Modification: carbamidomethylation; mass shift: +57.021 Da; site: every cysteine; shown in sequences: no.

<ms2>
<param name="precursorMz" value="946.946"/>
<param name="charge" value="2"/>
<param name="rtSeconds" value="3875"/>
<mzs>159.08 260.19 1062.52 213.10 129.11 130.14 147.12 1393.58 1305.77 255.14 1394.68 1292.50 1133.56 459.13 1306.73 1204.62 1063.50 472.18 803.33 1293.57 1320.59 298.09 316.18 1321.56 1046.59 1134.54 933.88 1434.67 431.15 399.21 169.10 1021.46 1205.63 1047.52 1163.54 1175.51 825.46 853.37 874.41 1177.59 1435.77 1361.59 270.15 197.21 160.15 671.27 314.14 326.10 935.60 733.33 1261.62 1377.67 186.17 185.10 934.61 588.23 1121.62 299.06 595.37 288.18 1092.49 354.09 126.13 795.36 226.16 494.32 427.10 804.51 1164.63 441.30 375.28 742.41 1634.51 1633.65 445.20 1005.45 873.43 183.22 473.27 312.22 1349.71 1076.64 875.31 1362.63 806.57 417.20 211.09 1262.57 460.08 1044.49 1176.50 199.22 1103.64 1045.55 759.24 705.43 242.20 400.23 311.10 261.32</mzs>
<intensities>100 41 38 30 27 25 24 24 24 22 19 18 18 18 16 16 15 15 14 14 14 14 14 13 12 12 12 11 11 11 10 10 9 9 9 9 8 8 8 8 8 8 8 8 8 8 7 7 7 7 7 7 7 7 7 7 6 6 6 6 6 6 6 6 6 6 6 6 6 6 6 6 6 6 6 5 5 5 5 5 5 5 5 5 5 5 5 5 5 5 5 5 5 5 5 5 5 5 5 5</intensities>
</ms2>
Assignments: 129.11 y1-H2O; 147.12 y1; 183.22 b2-H2O; 242.20 y2-H2O; 260.19 y2; 314.14 b3; 375.28 y3; 445.20 y4-NH3; 803.33 b8; 1044.49 a10; 1320.59 y11; 1321.56 y11 isotope; 1377.67 y12; 1633.65 b15; 1634.51 b15 isotope
Suggested sequence: EALSDGDDLRDFPSDLK
Estimated confidence: very likely, 85%
Could also be: none
Modifications: none | Formula: C80H125N21O32 | Calculated mass: 1891.8800 Da | Matched intensity: 17% | Bond coverage: 7 of 16 | Protein match: DNA repair protein complementing XP-C cells (XPC, Q01831) | Protein positions: 91-107 | Measured neutral mass: 1891.877 Da | Peptide ends: one end was not made by the enzyme

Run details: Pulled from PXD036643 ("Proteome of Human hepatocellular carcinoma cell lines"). Material from Homo sapiens was analysed. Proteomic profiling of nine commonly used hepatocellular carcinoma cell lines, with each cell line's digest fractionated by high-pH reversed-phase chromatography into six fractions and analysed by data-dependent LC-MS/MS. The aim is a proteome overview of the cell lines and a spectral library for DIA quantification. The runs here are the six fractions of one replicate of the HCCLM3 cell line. The sample: run type: fraction series; strain: HCCLM3; material: cultured cells; health: hepatocellular carcinoma; medium: DMEM with 10% fetal bovine serum; extract: whole-cell lysate tryptic peptides, high-pH reversed-phase fractionated; fraction: 3. Proteins were subjected to digestion with trypsin. The instrument was Q Exactive HF, and the fragmentation method was HCD. Low-resolution MS/MS; allow 0.5 m/z on fragment masses.